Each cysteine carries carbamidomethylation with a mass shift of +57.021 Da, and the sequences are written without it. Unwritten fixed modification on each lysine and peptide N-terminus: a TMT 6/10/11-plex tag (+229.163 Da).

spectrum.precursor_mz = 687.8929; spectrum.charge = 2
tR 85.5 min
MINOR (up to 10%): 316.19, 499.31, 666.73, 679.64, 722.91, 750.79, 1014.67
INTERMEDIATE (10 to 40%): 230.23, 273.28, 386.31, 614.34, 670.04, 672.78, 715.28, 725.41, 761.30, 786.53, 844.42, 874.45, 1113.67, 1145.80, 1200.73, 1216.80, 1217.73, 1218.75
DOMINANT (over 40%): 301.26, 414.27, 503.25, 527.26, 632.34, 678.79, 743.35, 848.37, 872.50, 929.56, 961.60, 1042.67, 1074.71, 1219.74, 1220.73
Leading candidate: ALLSEEGLASR - 0.99
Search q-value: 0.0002
Species: Paratrimastix pyriformis
Measured neutral mass: 1373.771 Da
Residues whose order the peaks leave open: none
Interpreted peaks: 273.28: a1; 301.26: b1; 316.19: y3-NH3; 386.31: a2; 414.27: b2; 499.31: a3; 503.25: y5; 527.26: b3; 614.34: b4; 632.34: y6; 678.79: parent-H2O++; 725.41: b5-H2O; 743.35: b5; 761.30: y7; 844.42: a6; 848.37: y8; 872.50: b6; 929.56: b7; 961.60: y9; 1014.67: a8; 1042.67: b8; 1074.71: y10; 1113.67: b9; 1200.73: b10

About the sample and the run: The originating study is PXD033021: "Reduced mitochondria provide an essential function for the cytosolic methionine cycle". The sample is from Paratrimastix pyriformis. The sample: material: cells; tmt channels: differential centrifugation subcellular fractions (LOPIT). Cleaved with trypsin. Run on Orbitrap Fusion, fragmented with CID. Fragment tolerance: 0.5 m/z.